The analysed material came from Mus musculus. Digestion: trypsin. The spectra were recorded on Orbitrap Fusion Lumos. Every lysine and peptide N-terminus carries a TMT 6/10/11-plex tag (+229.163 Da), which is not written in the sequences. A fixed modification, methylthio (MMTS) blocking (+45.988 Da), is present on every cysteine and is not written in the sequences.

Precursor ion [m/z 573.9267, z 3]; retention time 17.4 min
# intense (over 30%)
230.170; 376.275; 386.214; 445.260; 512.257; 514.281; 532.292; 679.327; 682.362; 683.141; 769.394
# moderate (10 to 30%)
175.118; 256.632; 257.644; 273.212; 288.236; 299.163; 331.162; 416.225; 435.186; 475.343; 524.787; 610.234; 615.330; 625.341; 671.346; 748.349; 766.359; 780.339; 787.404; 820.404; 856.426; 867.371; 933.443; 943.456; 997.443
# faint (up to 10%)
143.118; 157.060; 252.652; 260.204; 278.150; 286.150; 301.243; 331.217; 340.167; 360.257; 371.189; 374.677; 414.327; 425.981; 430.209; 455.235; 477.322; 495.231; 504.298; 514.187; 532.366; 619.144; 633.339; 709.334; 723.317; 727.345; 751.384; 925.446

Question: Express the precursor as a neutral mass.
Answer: 1718.758 Da, the result of (m/z minus 1.00728) times 3.

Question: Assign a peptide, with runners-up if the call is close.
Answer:
#1 TNSM(+15.99)SSSGLGS(+79.97)PNR [99%]

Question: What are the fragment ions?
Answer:
  175.12 y1
  386.21 y3
  610.23 y5
  723.32 y6
  780.34 y7
  867.37 y8
  331.22 b1
  445.26 b2
  532.29 b3
  679.33 b4
  766.36 b5
  997.44 b8
  455.24 y4-H3PO4
  512.26 y5-H3PO4
  256.63 y5-H3PO4 2+
  625.34 y6-H3PO4
  682.36 y7-H3PO4
  769.39 y8-H3PO4
  856.43 y9-H3PO4
  943.46 y10-H3PO4
  514.28 b3-H2O
  615.33 b4-CH4SO
  748.35 b5-H2O
  933.44 b8-CH4SO
  504.30 a3
  230.17 cleaved tag

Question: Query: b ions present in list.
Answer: b1, b2, b3, b4, b5 and b8.